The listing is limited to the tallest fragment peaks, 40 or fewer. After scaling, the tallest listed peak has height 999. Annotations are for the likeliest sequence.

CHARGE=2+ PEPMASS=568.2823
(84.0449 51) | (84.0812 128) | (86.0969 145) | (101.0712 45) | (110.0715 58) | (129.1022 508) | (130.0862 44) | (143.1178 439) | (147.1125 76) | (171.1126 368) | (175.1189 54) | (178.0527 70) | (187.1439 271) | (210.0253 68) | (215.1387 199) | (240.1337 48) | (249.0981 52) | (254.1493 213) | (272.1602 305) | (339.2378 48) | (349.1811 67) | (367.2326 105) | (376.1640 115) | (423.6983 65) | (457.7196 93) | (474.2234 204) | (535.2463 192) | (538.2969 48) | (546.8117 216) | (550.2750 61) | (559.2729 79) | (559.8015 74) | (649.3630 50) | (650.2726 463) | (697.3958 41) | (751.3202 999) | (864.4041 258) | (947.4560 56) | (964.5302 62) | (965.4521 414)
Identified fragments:
imm. E-18	84.0449
imm. L/I	86.0969
a2	143.1178
b2	171.1126
y1	175.1189
internal-TL-28	187.1439
internal-TL	215.1387
b3-18	254.1493
b3	272.1602
y3	349.1811
b4-18	367.2326
y7^2	376.1640
y8-18^2	423.6983
y9-18^2	474.2234
y5	535.2463
prec-18^2	559.2729
y6	650.2726
y7	751.3202
y8	864.4041
y9	965.4521
Likeliest peptide: AVTLTN[Deamidated]GESSR 0.99
Theoretical neutral mass: 1134.5517 Da | Error: -1.4 ppm | Backbone bonds with an ion: 7 of 10 | Source protein: Zinc finger protein 34 (ZNF34, Q8IZ26) | Residues: 166-176 | Taxon: Homo sapiens | Neutral mass: 1134.550 Da | Order not fixed by the main ion series: A1-V2, G7-E8

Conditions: Sampled organism(s): Homo sapiens. The proteins underwent trypsin digestion. Acquisition: HCD on Q Exactive.